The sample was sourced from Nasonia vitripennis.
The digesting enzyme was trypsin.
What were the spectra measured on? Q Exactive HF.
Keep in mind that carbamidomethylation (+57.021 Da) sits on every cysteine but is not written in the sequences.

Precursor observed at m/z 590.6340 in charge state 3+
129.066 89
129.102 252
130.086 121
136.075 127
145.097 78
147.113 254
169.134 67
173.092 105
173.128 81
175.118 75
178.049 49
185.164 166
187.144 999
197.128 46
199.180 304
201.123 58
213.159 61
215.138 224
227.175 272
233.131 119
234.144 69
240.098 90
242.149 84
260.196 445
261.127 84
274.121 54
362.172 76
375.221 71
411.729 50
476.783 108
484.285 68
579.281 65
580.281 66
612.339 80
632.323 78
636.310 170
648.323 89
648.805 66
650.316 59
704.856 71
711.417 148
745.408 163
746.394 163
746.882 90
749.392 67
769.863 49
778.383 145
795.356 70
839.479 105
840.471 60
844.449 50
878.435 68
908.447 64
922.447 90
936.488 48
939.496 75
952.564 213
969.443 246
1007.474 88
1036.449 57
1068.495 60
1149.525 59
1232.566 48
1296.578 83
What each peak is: 147.113 is y1, 260.196 is y2, 375.221 is y3, 745.408 is y6, 939.496 is y8, 648.323 is y11 2+, 704.856 is y12 2+, 778.383 is y13 2+, 215.138 is b2, 362.172 is b3, 129.102 is y1-H2O, 130.086 is y1-NH3, 922.447 is y8-NH3, 769.863 is y13-NH3 2+, 197.128 is b2-H2O, 1007.474 is b9-H2O, 187.144 is a2
Hits:
  TIM(+15.99)LNQNGHQEIDIK | 99%
Mods: oxidation on M3
Calculated monoisotopic mass: 1768.8778 Da
Mass error: +1.3 ppm
Backbone bonds with an ion: 8 of 14
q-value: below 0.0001
Taxon: Nasonia vitripennis
Precursor neutral mass: 1768.880 Da
Residues whose order the peaks leave open: T1-I2, N5-N7, G8-H9, Q10-I12